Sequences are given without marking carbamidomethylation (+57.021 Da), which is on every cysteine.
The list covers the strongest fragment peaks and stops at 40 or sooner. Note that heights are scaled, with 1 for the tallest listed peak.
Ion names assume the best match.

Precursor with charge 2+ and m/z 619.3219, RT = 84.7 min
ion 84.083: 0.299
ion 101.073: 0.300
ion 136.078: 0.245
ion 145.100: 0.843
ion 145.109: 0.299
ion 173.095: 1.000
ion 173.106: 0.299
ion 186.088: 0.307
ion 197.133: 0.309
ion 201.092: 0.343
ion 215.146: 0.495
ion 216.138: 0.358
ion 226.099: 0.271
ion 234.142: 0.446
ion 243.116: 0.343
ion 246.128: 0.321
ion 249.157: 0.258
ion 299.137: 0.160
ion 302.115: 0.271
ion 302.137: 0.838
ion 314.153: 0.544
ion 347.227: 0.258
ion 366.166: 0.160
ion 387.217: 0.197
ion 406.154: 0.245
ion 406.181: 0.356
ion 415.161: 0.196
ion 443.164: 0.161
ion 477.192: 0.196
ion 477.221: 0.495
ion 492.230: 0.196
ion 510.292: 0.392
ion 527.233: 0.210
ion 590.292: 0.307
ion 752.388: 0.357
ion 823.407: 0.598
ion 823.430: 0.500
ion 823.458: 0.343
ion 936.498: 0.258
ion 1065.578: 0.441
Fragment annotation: 136.08 = imm(Y); 145.10 = a2; 173.10 = b2; 186.09 = AN internal; 216.14 = y2-H2O; 234.14 = y2; 302.14 = b3; 347.23 = y3; 510.29 = y4; 752.39 = y6; 823.43 = y7; 936.50 = y8; 1065.58 = y9
Potential peptides:
- TAEIANQYLSK: 0.99
Modifications: none
Error: -4.7 ppm
Matched intensity: 43%
Bond coverage: 7 of 10
Source protein: Single-stranded DNA-binding protein (ssb, O25841)

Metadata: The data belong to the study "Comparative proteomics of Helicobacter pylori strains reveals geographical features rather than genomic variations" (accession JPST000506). Sample details: organism: Helicobacter pylori. Digest: trypsin.